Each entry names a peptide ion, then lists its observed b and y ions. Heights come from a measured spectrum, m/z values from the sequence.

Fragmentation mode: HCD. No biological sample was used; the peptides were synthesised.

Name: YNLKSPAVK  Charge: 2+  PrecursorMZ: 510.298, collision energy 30
501.3031; 100 <y(5)>,
428.7662; 67 <y(8)++>,
414.2711; 57 <y(4)>,
147.1128; 48 <y(1)>,
519.2925; 43 <b(4)>,
856.5251; 41 <y(8)>,
246.1812; 16 <y(2)>,
774.4145; 15 <b(7)>,
629.3981; 13 <y(6)>,
873.4828; 12 <b(8)>,
606.3246; 10 <b(5)>,
317.2183; 6 <y(3)>,
315.2027; 4 <y(6)++>,
742.4822; 3 <y(7)>,
371.7447; 2 <y(7)++>,
387.7109; 2 <b(7)++>

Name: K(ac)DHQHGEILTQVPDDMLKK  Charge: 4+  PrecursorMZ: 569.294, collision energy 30
846.4390; 100 <y(7)>,
494.2358; 65 <b(8)++>,
423.7231; 60 <y(7)++>,
550.7778; 45 <b(9)++>,
601.3016; 36 <b(10)++>,
665.3309; 32 <b(11)++>,
437.6938; 30 <b(7)++>,
634.3593; 12 <y(5)>,
749.3862; 12 <y(6)>,
147.1128; 11 <y(1)>,
874.3802; 9 <b(7)>,
987.4643; 8 <b(8)>,
275.2078; 7 <y(2)>,
230.1102; 6 <b(5)+++>,
537.2866; 6 <y(9)++>,
714.8651; 6 <b(12)++>,
286.1397; 4 <b(2)>,
473.2573; 4 <y(8)++>,
519.3323; 4 <y(4)>,
587.8105; 4 <y(10)++>,
945.5074; 4 <y(8)>,
1100.5483; 4 <b(9)>,
212.1030; 3 <b(3)++>,
317.6833; 2 <y(5)++>,
373.1725; 2 <b(6)++>,
388.2918; 2 <y(3)>,
423.1987; 2 <b(3)>,
688.3162; 2 <b(5)>,
344.6617; 1 <b(5)++>,
401.2035; 1 <b(10)+++>,
1201.5961; 1 <b(10)>

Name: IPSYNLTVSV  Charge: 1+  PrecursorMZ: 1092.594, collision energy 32
575.2824; 100 <b(5)>,
688.3665; 37 <b(6)>,
789.4141; 22 <b(7)>,
888.4825; 18 <b(8)>,
211.1441; 10 <b(2)>,
298.1761; 10 <b(3)>,
979.5095; 9 <y(9)>,
205.1183; 5 <y(2)>

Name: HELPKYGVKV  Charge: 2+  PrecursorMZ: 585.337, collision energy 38
267.1088; 100 <b(2)>,
246.1812; 37 <y(2)>,
380.1928; 32 <b(3)>,
790.4822; 31 <y(7)>,
565.3344; 14 <y(5)>,
903.5662; 13 <y(8)>,
1032.6088; 9 <y(9)>,
402.2711; 7 <y(4)>,
825.4254; 7 <b(7)>,
413.2163; 6 <b(7)++>,
924.4938; 6 <b(8)>,
693.4294; 4 <y(6)>,
345.2496; 3 <y(3)>,
477.2456; 3 <b(4)>

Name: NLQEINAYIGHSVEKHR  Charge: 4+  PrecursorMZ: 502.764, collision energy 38
175.1190; 100 <y(1)>,
475.2518; 86 <y(8)++>,
755.4158; 86 <y(6)>,
949.4962; 72 <y(8)>,
668.3839; 46 <y(5)>,
531.7938; 45 <y(9)++>,
228.1343; 43 <b(2)>,
446.7410; 40 <y(7)++>,
440.2728; 36 <y(3)>,
569.3154; 36 <y(4)>,
613.3254; 35 <y(10)++>,
485.2354; 31 <b(4)>,
892.4748; 22 <y(7)>,
312.1779; 21 <y(2)>,
648.8440; 21 <y(11)++>,
705.8655; 20 <y(12)++>,
356.1928; 19 <b(3)>,
1062.5803; 12 <y(9)>,
762.4075; 11 <y(13)++>

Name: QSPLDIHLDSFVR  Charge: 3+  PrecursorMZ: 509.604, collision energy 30
656.3564; 100 <y(11)++>,
736.3988; 96 <y(6)>,
437.2325; 88 <y(7)++>,
623.3148; 74 <y(5)>,
493.7745; 66 <y(8)++>,
551.2880; 63 <y(9)++>,
607.8300; 54 <y(10)++>,
508.2878; 40 <y(4)>,
873.4577; 40 <y(7)>,
175.1190; 18 <y(1)>,
216.0979; 14 <b(2)>,
1101.5687; 13 <y(9)>,
510.2614; 9 <b(9)++>,
699.8724; 9 <y(12)++>,
986.5418; 9 <y(8)>,
791.4046; 7 <b(7)>,
421.2558; 4 <y(3)>,
1214.6528; 3 <y(10)>,
274.1874; 2 <y(2)>

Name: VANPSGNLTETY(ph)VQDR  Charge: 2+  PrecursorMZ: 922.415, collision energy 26
780.3405; 100 <y(13)++>,
837.3620; 30 <y(14)++>,
1091.4406; 23 <y(8)>,
861.3502; 10 <y(6)>,
1204.5245; 9 <y(9)>,
1375.5890; 9 <y(11)>,
1559.6737; 8 <y(13)>,
285.1557; 7 <b(3)>,
990.3928; 7 <y(7)>,
753.3890; 6 <b(8)>,
418.2045; 4 <y(3)>,
517.2729; 4 <y(4)>,
760.3026; 4 <y(5)>,
872.8806; 4 <y(15)++>,
1318.5675; 4 <y(10)>,
1462.6210; 4 <y(12)>,
171.1128; 3 <b(2)>,
175.1190; 3 <y(1)>,
469.2405; 3 <b(5)>,
290.1459; 2 <y(2)>,
640.3049; 2 <b(7)>,
854.4366; 2 <b(9)>,
983.4792; 2 <b(10)>,
526.2620; 1 <b(6)>,
731.8141; 1 <y(12)++>

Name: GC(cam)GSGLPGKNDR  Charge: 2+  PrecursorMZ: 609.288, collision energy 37
686.3580; 100 <y(6)>,
1000.5170; 24 <y(10)>,
175.1190; 17 <y(1)>,
343.6826; 14 <y(6)++>,
856.4636; 12 <y(8)>,
218.0594; 11 <b(2)>,
589.3052; 8 <y(5)>,
943.4955; 8 <y(9)>,
799.4421; 5 <y(7)>,
404.1888; 4 <y(3)>,
362.1129; 3 <b(4)>,
275.0808; 2 <b(3)>,
290.1459; 2 <y(2)>,
419.1343; 2 <b(5)>,
472.2514; 2 <y(9)++>,
532.2838; 2 <y(4)>,
580.7775; 2 <y(11)++>,
500.7621; 1 <y(10)++>

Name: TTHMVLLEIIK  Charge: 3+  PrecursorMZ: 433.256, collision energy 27
615.4076; 100 <y(5)>,
570.2704; 96 <b(5)>,
502.3235; 94 <y(4)>,
683.3545; 60 <b(6)>,
471.2020; 51 <b(4)>,
260.1969; 42 <y(2)>,
147.1128; 35 <y(1)>,
373.2809; 35 <y(3)>,
728.4916; 31 <y(6)>,
340.1616; 27 <b(3)>,
598.8572; 15 <y(10)++>,
308.2074; 11 <y(5)++>,
548.3334; 8 <y(9)++>,
796.4386; 8 <b(7)>,
958.6005; 8 <y(8)>,
285.6389; 7 <b(5)++>,
925.4811; 7 <b(8)>,
827.5601; 5 <y(7)>,
236.1047; 4 <b(4)++>,
342.1809; 4 <b(6)++>,
187.1441; 3 <y(3)++>,
364.7495; 3 <y(6)++>,
203.1026; 2 <b(2)>